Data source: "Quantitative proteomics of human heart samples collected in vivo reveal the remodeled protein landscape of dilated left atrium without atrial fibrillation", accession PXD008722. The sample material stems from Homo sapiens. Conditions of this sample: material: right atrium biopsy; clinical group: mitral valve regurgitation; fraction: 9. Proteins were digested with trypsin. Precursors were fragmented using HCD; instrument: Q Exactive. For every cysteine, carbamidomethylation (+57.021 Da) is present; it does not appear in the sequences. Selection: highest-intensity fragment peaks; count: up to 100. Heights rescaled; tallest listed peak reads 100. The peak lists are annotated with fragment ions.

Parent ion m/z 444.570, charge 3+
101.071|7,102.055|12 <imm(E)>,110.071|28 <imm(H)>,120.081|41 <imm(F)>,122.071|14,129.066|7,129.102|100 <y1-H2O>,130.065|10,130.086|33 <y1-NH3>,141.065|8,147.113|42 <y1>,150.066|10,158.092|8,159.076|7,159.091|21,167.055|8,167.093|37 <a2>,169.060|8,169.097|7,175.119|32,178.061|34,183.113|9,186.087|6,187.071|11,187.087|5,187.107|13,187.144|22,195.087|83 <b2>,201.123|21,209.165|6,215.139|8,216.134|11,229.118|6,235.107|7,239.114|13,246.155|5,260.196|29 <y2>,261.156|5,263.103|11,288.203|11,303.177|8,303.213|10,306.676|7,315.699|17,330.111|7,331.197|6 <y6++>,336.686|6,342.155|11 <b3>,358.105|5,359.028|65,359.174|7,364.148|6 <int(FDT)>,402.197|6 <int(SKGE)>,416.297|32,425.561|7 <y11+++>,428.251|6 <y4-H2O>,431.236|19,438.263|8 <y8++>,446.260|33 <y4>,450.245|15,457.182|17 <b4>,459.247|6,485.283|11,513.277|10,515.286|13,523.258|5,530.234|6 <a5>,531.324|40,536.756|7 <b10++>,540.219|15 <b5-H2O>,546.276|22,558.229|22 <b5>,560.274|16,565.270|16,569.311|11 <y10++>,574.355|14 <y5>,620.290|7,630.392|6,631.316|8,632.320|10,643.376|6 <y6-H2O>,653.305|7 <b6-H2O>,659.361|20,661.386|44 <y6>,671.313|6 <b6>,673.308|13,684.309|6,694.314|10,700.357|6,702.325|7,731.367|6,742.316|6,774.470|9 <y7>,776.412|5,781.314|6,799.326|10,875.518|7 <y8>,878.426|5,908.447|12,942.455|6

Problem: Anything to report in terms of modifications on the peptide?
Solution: No, none.

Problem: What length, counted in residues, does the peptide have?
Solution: Residue count: 12.

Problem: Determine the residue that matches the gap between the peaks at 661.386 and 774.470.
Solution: For a gap of 113.084, the match is leucine or isoleucine (L/I), with residue mass 113.084.

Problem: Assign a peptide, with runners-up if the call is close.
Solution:
  GHFDTLSKGELK (prob. 99%)
Likely interfering peptide: GQTHTLEDFQR, 3+, precursor 444.55. Ions: 175.119 y1, 186.087 b2, 303.177 y2, 450.245 y3, 565.270 y4, 694.314 y5, 908.447 y7